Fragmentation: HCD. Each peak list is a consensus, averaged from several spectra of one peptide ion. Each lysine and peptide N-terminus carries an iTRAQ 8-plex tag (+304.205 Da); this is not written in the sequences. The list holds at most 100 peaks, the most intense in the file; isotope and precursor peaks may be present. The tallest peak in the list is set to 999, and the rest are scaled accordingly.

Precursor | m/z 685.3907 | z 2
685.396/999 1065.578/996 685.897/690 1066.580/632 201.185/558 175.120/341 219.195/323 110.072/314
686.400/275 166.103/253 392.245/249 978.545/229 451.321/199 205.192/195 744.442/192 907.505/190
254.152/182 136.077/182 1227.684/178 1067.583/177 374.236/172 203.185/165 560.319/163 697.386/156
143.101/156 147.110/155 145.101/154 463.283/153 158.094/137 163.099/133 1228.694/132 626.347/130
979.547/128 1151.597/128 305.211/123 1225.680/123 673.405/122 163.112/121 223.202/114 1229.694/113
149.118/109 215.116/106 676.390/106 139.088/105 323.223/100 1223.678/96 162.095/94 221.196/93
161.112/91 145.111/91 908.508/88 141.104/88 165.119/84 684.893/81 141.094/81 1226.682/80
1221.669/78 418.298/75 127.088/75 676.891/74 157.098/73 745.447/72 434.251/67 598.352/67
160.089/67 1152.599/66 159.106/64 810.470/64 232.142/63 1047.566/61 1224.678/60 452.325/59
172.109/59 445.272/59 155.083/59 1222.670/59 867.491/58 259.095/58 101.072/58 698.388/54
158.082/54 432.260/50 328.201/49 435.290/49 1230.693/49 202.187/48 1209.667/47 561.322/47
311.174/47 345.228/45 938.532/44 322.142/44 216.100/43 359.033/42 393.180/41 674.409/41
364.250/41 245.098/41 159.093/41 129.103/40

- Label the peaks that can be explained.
  175.120 y(1), 232.142 y(2), 345.228 y(3), 432.260 y(4), 560.319 y(6), 673.405 y(7), 744.442 y(8), 907.505 y(9), 978.545 y(10), 392.245 b(1), 463.283 b(2), 626.347 b(3), 697.386 b(4), 810.470 b(5), 867.491 b(6), 938.532 b(7), 158.094 y(1)-NH3, 215.116 y(2)-NH3, 328.201 y(3)-NH3, 445.272 b(2)-H2O, 364.250 a(1), 435.290 a(2), 598.352 a(3), 676.390 prec-H2O(2+), 685.396 prec(2+), 216.100 internal GAS, 136.077 imm(Y), 305.211 whole tag, 561.322 y(6) 13C, 674.409 y(7) 13C, 676.891 prec-H2O(2+) 13C, 685.897 prec(2+) 13C, 686.400 prec(2+) 13C2, 698.388 b(4) 13C, 745.447 y(8) 13C, 908.508 y(9) 13C, 979.547 y(10) 13C

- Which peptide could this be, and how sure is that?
  1) SAYALGASLGR (confidence 99%)

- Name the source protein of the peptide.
  FKBP-type peptidyl-prolyl cis-trans isomerase FkpA (fkpA, P45523), residues 48 to 58.

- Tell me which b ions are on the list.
  b1, b2, b3, b4, b5, b6 and b7.